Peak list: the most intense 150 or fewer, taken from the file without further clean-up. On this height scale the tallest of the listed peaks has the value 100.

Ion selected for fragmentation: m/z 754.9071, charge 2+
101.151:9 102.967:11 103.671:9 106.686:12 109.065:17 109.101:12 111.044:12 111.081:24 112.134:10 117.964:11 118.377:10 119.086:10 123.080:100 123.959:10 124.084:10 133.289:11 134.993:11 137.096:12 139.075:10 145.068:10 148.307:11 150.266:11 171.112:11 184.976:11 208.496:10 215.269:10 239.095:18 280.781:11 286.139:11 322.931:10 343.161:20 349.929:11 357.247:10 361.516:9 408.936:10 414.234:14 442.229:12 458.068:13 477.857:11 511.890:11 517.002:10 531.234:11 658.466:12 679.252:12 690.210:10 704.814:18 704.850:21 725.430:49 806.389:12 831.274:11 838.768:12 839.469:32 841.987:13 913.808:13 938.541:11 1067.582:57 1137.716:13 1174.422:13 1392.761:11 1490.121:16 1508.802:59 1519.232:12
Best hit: GDLGVEVNPEKVPR 90%
Mods: none
Chemical formula: C65H109N19O22
Precursor mass error: +0.1 ppm
Intensity explained: 27%
Bond coverage: 6 of 13
Protein: Pyruvate kinase 1 (pyk1, Q55863)
Position in protein: 258-271
Organism: Synechocystis sp.
Marked peaks: 1508.802 is precursor, 1067.582 is y9, 725.430 is y6, 839.469 is y7, 343.161 is b4, 414.234 is a5, 442.229 is b5, 938.541 is y8, 286.139 is b3

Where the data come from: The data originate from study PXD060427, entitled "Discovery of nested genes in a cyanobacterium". Sample source (organism): Synechocystis sp. PCC 6803. Conditions of this sample: strain: PCC 6803 wild type; material: cells; genotype: wild type carrying rhamnose-inducible FLAG-tagged protein plasmid; medium: CD medium, high-density cultivation; time: 24 h after rhamnose induction; extract: anti-FLAG co-immunoprecipitation eluate. The digestion used trypsin. Data were collected on Q Exactive HF. The peak lists were processed by MaxQuant, which moves fragments of known charge to their 1+ m/z.